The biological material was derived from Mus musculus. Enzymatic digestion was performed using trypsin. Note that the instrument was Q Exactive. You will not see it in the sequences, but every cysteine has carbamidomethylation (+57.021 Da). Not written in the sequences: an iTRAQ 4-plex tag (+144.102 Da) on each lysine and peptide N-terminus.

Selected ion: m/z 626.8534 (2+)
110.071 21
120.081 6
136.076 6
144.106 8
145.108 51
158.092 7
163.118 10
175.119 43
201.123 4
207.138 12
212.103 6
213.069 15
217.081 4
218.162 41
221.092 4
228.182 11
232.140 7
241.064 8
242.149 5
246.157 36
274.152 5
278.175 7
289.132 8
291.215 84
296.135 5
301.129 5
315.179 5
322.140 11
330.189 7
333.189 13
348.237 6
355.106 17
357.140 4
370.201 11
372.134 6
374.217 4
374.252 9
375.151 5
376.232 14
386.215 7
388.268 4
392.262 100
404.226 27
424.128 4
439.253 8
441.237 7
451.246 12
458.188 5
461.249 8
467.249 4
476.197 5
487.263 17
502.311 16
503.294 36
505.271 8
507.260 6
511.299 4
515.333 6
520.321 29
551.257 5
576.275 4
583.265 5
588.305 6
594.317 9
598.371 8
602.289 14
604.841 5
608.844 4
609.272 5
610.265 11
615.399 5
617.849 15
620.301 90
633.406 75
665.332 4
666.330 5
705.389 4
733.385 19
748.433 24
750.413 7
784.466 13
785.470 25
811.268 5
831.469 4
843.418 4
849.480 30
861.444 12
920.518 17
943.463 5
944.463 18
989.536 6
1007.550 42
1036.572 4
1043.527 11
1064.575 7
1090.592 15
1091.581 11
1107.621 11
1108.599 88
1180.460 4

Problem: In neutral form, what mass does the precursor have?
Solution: 1251.692 Da, obtained as 2 × (m/z − 1.00728).

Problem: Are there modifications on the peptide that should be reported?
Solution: No, there is none to report.

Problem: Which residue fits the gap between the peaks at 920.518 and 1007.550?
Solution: Measured gap 87.032 versus residue mass 87.032: a match to serine (S).

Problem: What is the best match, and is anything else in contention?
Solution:
1. TSATDLQTK (prob. 99%)

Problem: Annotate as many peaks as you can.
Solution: 145.108: tag ion, 217.081: TD internal, 218.162: a1, 242.149: LQ internal, 246.157: b1, 291.215: y1, 315.179: b2-H2O, 333.189: b2, 374.252: y2-H2O, 375.151: SATD internal, 376.232: a3, 386.215: b3-H2O, 392.262: y2, 404.226: b3, 487.263: b4-H2O, 502.311: y3-H2O, 503.294: y3-NH3, 505.271: b4, 520.321: y3, 602.289: b5-H2O, 615.399: y4-H2O, 617.849: precursor-H2O++, 620.301: b5, 633.406: y4, 705.389: a6, 733.385: b6, 748.433: y5, 831.469: y6-H2O, 849.480: y6, 861.444: b7, 920.518: y7, 989.536: y8-H2O, 1007.550: y8

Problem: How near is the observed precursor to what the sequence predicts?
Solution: Expected m/z 626.8530; deviation +0.7 ppm.